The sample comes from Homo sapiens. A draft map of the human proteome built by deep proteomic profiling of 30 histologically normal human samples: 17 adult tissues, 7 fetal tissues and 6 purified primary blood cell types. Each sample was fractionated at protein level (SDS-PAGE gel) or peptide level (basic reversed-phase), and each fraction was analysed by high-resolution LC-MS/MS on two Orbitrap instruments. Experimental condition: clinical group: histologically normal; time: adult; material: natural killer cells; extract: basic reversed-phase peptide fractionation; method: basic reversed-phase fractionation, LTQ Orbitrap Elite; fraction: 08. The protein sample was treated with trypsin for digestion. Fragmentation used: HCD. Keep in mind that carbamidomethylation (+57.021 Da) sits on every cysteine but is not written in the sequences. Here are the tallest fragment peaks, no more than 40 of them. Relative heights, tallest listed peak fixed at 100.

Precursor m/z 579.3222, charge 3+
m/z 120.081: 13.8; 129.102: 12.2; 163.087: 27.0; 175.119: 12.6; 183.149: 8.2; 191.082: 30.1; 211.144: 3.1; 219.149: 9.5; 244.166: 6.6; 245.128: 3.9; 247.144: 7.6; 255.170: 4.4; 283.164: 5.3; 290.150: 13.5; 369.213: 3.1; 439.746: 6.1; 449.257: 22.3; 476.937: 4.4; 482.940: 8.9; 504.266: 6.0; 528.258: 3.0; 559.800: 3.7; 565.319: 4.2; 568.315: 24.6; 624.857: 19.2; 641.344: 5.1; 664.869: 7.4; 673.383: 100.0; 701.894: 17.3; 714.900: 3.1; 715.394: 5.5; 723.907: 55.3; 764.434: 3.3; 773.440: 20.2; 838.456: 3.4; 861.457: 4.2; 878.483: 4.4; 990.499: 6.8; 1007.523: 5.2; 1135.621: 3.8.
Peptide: [+43.0058]-FVTPLKEALEAYRR (prob. 0.99)
Modifications: carbamylation on the N-terminus; Monoisotopic mass: 1734.9417 Da; Precursor mass error: +1.8 ppm; Matched intensity: 84%; Backbone bonds with an ion: 9 of 13
Peak annotations:
| m/z | ion |
|---|---|
| 673.383 | y(11) 2+ |
| 723.907 | y(12) 2+ |
| 191.082 | b(1) |
| 163.087 | a(1) |
| 568.315 | y(9) 2+ |
| 449.257 | y(11) 3+ |
| 773.440 | y(13) 2+ |
| 624.857 | y(10) 2+ |
| 120.081 | immonium F |
| 290.150 | b(2) |
| 175.119 | y(1) |
| 482.940 | y(12) 3+ |
| 183.149 | int PL-CO |
| 664.869 | y(11)-NH3 2+ |
| 990.499 | y(8)-NH3 |
| 439.746 | y(7) 2+ |
| 504.266 | y(8) 2+ |
| 715.394 | y(12)-NH3 2+ |
| 283.164 | y(4) 2+ |
| 1007.523 | y(8) |
| 878.483 | y(7) |
| 565.319 | y(4) |
| 861.457 | y(7)-NH3 |
| 1135.621 | y(9) |
| 559.800 | y(9)-NH3 2+ |
| 764.434 | y(13)-H2O 2+ |
| 714.900 | y(12)-H2O 2+ |
| 211.144 | int PL |